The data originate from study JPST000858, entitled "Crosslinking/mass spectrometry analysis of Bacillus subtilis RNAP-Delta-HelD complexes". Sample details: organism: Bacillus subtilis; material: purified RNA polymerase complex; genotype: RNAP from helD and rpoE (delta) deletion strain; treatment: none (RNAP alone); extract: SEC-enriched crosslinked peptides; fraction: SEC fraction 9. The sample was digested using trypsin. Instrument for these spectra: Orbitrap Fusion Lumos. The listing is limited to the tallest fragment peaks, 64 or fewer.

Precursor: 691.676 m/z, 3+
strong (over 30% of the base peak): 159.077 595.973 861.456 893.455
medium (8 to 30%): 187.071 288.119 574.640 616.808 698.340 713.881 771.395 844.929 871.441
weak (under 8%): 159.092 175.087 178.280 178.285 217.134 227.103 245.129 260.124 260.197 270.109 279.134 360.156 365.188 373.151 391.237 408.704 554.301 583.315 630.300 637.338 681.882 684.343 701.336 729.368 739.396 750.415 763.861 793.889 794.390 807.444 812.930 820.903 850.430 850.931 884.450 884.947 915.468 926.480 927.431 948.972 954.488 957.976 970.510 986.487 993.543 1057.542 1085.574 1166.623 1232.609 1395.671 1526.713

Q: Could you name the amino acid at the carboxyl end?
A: Lysine [K].

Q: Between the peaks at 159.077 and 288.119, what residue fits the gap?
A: The step is 129.042; glutamate (E) has residue mass 129.043 and matches it.

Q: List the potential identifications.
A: TGEPFDNRVSVGIM(ox)YMIK
Confidence: high, 99%

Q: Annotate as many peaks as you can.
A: 159.077 is b2, 187.071 is int. GE, 217.134 is int. PF-CO, 227.103 is int. EP, 245.129 is int. PF, 260.124 is a3, 260.197 is y2, 270.109 is b3-H2O, 288.119 is b3, 360.156 is int. PFD, 391.237 is y3, 554.301 is y4, 595.973 is y15³⁺, 630.300 is b12²⁺, 637.338 is y5-CH4SO, 681.882 is y12-CH4SO²⁺, 701.336 is y5, 713.881 is y12²⁺, 729.368 is int. PFDNRV, 739.396 is y13-CH4SO²⁺, 771.395 is y13²⁺, 807.444 is y7-CH4SO, 812.930 is y14-CH4SO²⁺, 844.929 is y14²⁺, 861.456 is y15-CH4SO²⁺, 871.441 is y7, 884.450 is y15-H2O²⁺, 884.947 is y15-NH3²⁺, 893.455 is y15²⁺, 948.972 is y16-H2O²⁺, 954.488 is y17-CH4SO²⁺, 957.976 is y16²⁺, 970.510 is y8, 986.487 is y17²⁺, 993.543 is y9-CH4SO, 1057.542 is y9